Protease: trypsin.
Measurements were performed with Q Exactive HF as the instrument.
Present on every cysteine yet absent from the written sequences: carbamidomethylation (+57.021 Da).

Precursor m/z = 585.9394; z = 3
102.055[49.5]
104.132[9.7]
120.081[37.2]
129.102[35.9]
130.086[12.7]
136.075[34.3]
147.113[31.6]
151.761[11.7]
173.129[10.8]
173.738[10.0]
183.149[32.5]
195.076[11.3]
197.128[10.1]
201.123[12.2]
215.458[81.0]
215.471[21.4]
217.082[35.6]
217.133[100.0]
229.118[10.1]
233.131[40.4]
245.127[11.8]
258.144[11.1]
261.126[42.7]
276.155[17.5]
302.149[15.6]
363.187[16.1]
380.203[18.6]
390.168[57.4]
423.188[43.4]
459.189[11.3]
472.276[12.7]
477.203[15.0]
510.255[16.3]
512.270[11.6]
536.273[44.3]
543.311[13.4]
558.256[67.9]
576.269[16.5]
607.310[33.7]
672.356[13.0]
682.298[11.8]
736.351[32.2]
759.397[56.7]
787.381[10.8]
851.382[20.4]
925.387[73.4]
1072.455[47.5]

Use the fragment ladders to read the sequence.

The precursor at m/z 585.9394, charge 3+, has a neutral mass of 1754.796 Da.

The y ladder begins at 19.018 (water plus a proton) and is read from the C-terminus:
y1 147.113: +128.095 = K
y2 276.155: +129.042 = E
y3 423.188: +147.033 = M(+15.99)
y4 536.273: +113.085 = L/I
y5 607.310: +71.037 = A
y6 736.351: +129.041 = E
y7 851.382: +115.031 = D
Spacing between the final y ion and MH+: 904.42 = residues not identified by this step

Reading the b ions from the N-terminus, with a proton (1.007) as the start:
b2 261.126: +260.119 = a mass that would fit L/I + M(+15.99), or P + Y
b3 390.168: +129.042 = E
b4 477.203: +87.035 = S
b5 576.269: +99.066 = V

The complement of y 851.382 lies 329.16 from b 576.269: residues not identified by this step

Putting the steps together: [260.119]ESV[329.16]DEALM(ox)EK. This is not a full sequence. Read L as L or I.

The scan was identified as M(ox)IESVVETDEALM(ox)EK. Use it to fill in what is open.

260.119: M(ox)I, 260.119 by calculation
329.16: VET, 329.159 by calculation
Its calculated mass is 1754.795 Da, and the precursor gives 1754.796.

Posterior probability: 99%
Peak annotations: 147.113 -> y1 +K; 276.155 -> y2 +E; 423.188 -> y3 +M(ox); 536.273 -> y4 +L; 607.310 -> y5 +A; 736.351 -> y6 +E; 851.382 -> y7 +D; 261.126 -> b2 +M(ox)I; 390.168 -> b3 +E; 477.203 -> b4 +S; 576.269 -> b5 +V; 129.102 -> y1-H2O; 130.086 -> y1-NH3; 258.144 -> y2-H2O; 472.276 -> y4-CH4SO; 543.311 -> y5-CH4SO; 672.356 -> y6-CH4SO; 787.381 -> y7-CH4SO; 197.128 -> b2-CH4SO; 459.189 -> b4-H2O; 512.270 -> b5-CH4SO; 558.256 -> b5-H2O; 233.131 -> a2; 102.055 -> E immonium